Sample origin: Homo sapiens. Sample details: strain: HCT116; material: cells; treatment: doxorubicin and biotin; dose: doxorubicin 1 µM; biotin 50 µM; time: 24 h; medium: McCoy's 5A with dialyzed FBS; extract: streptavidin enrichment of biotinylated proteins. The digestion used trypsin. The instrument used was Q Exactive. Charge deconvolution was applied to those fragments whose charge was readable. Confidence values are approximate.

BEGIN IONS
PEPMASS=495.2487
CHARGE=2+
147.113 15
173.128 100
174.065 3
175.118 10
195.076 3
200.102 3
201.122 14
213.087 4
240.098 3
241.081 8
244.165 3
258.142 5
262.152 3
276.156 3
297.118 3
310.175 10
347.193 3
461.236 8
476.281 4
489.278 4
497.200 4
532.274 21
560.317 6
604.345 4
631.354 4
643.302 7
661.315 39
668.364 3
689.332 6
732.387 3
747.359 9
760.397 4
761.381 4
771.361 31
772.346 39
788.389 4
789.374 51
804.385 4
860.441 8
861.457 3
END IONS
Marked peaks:
147.113  y1
173.128  a2
201.122  b2
258.142  y2-H2O
276.156  y2
347.193  y3
461.236  y4
532.274  y5
643.302  b6
661.315  y6
771.361  y7-H2O
772.346  y7-NH3
789.374  y7
ID: SLQEANAEK 0.99
PTMs: none
Formula: C40H68N12O17
Monoisotopic mass: 988.4825 Da
Error: +0.3 ppm
Explained intensity: 73%
Bonds covered: 7 of 8
Protein's organism: Homo sapiens
Residues the ladder does not order: S1-L2